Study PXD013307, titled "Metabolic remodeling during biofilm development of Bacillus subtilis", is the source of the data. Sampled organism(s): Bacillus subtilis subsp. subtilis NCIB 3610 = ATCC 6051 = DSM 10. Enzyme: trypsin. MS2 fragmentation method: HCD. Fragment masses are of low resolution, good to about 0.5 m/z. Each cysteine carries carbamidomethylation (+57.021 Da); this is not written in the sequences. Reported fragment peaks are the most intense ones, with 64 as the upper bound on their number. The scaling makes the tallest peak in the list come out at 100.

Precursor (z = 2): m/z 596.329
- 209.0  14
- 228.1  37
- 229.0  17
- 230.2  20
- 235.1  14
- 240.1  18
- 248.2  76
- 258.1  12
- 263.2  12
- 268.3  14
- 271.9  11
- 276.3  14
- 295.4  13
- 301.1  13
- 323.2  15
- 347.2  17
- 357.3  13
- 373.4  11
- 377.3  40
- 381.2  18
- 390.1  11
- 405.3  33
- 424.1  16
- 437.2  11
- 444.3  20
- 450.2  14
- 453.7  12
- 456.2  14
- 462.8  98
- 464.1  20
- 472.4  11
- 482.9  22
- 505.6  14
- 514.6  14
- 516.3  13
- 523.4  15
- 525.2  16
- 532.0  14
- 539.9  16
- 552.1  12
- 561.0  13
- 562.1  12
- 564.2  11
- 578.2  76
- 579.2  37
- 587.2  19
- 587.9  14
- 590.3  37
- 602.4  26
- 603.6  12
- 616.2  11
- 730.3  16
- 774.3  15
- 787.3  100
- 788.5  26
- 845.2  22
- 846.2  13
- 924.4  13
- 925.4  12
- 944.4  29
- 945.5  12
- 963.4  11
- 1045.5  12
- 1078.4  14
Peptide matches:
1. GPLHGGAPSAVTK - 0.99
Elemental formula: C52H86N16O16
Monoisotopic mass: 1190.6408 Da
Cleavages seen: 8 of 12
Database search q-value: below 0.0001
Source protein: Citrate synthase 1 (citA, P39119)
Measured neutral mass: 1190.643 Da
Stretches of unproven order: G1-L3, G6-A7, P8-S9
Annotated peaks: 230.2 -> y2-H2O, 240.1 -> a3, 248.2 -> y2, 268.3 -> b3, 347.2 -> y3, 377.3 -> a4, 405.3 -> b4, 444.3 -> b5-H2O, 462.8 -> y10++, 587.2 -> precursor-H2O++, 590.3 -> b7, 602.4 -> y6, 603.6 -> y6 M+1, 730.3 -> y8, 774.3 -> b9, 787.3 -> y9, 845.2 -> b10, 846.2 -> b10 M+1, 924.4 -> y10, 944.4 -> b11, 945.5 -> b11 M+1, 1045.5 -> b12